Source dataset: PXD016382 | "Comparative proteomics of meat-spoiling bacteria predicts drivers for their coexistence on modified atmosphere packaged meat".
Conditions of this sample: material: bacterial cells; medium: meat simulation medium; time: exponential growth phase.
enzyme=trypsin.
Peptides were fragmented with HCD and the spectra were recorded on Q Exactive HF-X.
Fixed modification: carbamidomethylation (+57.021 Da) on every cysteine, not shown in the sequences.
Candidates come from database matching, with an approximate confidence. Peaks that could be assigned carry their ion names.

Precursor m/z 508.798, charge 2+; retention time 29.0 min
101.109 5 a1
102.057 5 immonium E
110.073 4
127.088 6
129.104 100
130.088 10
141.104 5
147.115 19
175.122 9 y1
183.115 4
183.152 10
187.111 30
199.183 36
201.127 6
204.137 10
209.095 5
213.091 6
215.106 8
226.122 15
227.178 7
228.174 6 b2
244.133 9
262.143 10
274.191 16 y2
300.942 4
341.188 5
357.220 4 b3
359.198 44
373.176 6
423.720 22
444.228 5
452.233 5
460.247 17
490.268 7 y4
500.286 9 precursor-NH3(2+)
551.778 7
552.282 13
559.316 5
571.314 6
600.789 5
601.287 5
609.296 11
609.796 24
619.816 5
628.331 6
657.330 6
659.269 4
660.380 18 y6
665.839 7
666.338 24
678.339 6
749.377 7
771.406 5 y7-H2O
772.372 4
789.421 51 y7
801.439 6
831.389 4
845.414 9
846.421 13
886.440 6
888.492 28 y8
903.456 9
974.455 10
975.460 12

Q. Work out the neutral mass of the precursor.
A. Computed: 1015.581 Da. Method: (m/z − 1.00728) × 2.

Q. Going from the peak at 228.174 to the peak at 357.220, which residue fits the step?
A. It works out to 129.046, which fits glutamate (E) (residue mass 129.043).

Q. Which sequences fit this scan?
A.
- KVEGISEVR (very high)

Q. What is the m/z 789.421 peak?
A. The peak at m/z 789.421 is assigned to y7, which represents the last 7 residues (EGISEVR), charge 1+.

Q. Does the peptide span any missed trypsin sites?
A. 1, after K1.

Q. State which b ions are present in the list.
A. b2 and b3.

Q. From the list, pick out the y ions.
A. y1, y2, y4, y6, y7 and y8.